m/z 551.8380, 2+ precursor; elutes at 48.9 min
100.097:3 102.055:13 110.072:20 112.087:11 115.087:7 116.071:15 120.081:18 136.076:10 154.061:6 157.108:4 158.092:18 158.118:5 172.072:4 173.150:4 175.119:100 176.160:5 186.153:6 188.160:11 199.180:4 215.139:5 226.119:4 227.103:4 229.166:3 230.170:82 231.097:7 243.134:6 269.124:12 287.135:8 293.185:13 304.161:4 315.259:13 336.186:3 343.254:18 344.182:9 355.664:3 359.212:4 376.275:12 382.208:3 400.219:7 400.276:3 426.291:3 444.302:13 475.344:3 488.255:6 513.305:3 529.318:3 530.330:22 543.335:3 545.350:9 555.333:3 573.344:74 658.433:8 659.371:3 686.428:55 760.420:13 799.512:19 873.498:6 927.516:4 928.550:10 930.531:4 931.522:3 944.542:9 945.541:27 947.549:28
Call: [TMT6plex]-LTELLER
Probability: 50%
Alternatives: [TMT6plex]-ITEILER 50%
The I/L forms fit the peaks equally well.
Neutral mass: 1101.661 Da
Matched peaks (top candidate): 175.12: y1+; 304.16: y2+; 530.33: y4+; 659.37: y5+; 760.42: y6+; 343.25: b1+; 444.30: b2+; 573.34: b3+; 686.43: b4+; 799.51: b5+; 928.55: b6+; 157.11: y1-H2O+; 158.09: y1-NH3+; 287.14: y2-NH3+; 400.22: y3-NH3+; 513.31: y4-NH3+; 426.29: b2-H2O+; 555.33: b3-H2O+; 315.26: a1+; 545.35: a3+; 658.43: a4+; 215.14: int EL-CO; 231.10: int TE; 243.13: int EL; 344.18: int TEL; 102.06: immonium E; 112.09: immonium R-NH3; 230.17: intact tag

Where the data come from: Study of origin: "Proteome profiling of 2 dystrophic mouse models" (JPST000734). The sample comes from Mus musculus. Recorded for this sample: strain: C57BL/6 background; material: tibialis anterior muscle; health: mixed: healthy and Duchenne muscular dystrophy models; multiplexed genotypes: wild type, mdx, mdx52 (3 mice each); fraction: IEF fraction 52. The protein sample was treated with trypsin for digestion. Fragmentation was carried out by HCD, with Q Exactive as the instrument.